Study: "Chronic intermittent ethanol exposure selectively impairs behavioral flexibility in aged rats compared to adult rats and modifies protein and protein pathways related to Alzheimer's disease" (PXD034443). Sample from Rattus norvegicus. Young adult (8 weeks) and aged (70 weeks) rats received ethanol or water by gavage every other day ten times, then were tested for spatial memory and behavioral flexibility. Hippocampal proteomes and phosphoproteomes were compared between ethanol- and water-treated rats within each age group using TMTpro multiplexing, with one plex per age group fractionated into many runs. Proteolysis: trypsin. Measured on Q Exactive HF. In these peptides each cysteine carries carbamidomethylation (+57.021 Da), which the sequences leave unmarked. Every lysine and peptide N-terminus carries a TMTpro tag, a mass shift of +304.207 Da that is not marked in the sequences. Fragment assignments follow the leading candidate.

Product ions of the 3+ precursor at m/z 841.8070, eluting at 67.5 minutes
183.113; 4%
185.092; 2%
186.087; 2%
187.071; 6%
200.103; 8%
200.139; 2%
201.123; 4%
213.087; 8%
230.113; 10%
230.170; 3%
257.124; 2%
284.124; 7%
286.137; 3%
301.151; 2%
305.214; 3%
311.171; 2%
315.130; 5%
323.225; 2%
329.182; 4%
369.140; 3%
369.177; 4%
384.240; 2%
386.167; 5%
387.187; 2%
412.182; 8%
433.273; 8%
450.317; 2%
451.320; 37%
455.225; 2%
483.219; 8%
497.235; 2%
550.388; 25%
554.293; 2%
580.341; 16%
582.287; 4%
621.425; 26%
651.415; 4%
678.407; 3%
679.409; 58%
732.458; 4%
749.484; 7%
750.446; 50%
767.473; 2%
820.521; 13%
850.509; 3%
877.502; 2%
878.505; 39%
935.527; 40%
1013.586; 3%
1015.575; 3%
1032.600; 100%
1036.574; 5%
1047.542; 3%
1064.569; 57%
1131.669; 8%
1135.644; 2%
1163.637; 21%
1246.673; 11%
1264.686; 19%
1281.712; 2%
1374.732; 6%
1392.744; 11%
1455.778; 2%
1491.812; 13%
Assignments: 451.320 = y_1 | 550.388 = y_2 | 621.425 = y_3 | 749.484 = y_4 | 820.521 = y_5 | 1032.600 = y_7 | 1131.669 = y_8 | 433.273 = b_1 | 580.341 = b_2 | 679.409 = b_3 | 750.446 = b_4 | 878.505 = b_5 | 935.527 = b_6 | 1064.569 = b_7 | 1163.637 = b_8 | 1264.686 = b_9 | 1392.744 = b_10 | 1491.812 = b_11 | 732.458 = y_4-NH3 | 1015.575 = y_7-NH3 | 1047.542 = b_7-NH3 | 1246.673 = b_9-H2O | 1374.732 = b_10-H2O | 651.415 = a_3 | 850.509 = a_5 | 1036.574 = a_7 | 1135.644 = a_8 | 183.113 = internal-VT-H2O | 185.092 = internal-PD-CO | 186.087 = internal-QG | 187.071 = internal-GE | 200.103 = internal-AQ | 201.123 = internal-VT | 213.087 = internal-PD | 230.113 = internal-TQ | 257.124 = internal-AQG | 284.124 = internal-PDA | 286.137 = internal-GEV | 311.171 = internal-VTQ-H2O | 315.130 = internal-QGE | 329.182 = internal-VTQ | 386.167 = internal-AQGE | 387.187 = internal-GEVT | 412.182 = internal-PDAQ | 483.219 = internal-PDAQA | 582.287 = internal-PDAQAV | 305.214 = cleaved tag
Match: QFVAQGEVTQVPDAQAVK, 99%
Mods: only the fixed ones | Elemental formula: C100[13C]14H185N25[15N]4O34 | Calculated mass: 2522.3990 Da | Precursor error: +0.1 ppm | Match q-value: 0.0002 | Stretches of unproven order: P12-D13